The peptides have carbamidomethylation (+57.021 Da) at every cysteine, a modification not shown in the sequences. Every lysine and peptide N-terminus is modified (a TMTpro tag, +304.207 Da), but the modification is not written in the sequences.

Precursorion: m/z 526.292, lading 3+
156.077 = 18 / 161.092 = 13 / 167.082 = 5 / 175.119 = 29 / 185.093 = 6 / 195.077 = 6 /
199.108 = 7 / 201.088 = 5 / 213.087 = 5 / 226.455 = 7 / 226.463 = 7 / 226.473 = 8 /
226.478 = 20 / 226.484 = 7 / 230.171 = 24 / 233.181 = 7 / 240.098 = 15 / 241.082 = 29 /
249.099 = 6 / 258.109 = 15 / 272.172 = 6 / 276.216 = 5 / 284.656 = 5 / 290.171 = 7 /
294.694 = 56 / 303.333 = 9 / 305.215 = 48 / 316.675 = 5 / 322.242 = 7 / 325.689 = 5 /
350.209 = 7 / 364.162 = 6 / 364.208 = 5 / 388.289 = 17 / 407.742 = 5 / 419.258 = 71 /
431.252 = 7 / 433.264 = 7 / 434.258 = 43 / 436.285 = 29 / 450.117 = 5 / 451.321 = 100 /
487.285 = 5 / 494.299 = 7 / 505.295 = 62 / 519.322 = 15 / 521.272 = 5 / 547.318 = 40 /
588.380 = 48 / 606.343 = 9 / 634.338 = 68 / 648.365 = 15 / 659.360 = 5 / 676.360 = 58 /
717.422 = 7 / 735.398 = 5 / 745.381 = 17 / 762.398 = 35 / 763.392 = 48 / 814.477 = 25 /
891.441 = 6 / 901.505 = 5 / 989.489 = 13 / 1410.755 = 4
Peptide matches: {"NQESPEHK": 0.99}
PTMs: only the fixed ones
Chemical formula: C55[13C]14H111N15[15N]4O22
Calculated mass: 1575.8502 Da
Share of listed intensity explained: 53%
Bonds covered: 7 of 7
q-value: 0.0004
Protein match: Spectrin repeat containing nuclear envelope protein 1 (Syne1, A0ABK0LEP2)
Location: 4190-4197
Species: Rattus norvegicus
Assignments: 451.321 is y1+ +K, 588.380 is y2+ +H, 294.694 is y2++, 717.422 is y3+ +E, 814.477 is y4+ +P, 407.742 is y4++, 901.505 is y5+ +S, 419.258 is b1+ +N, 547.318 is b2+ +Q, 676.360 is b3+ +E, 763.392 is b4+ +S, 989.489 is b6+ +PE, 350.209 is y3-H2O++, 745.381 is b4-H2O+, 519.322 is a2+, 648.365 is a3+, 735.398 is a4+, 167.082 is internal SP-H2O, 185.093 is internal SP, 240.098 is internal QE-H2O, 258.109 is internal QE, 364.162 is internal PEH, 305.215 is tag ion

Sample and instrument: Taxon: Rattus norvegicus. Experimental condition: material: whole brain. The protease used was trypsin. Instrument: Orbitrap Fusion; fragmentation: HCD.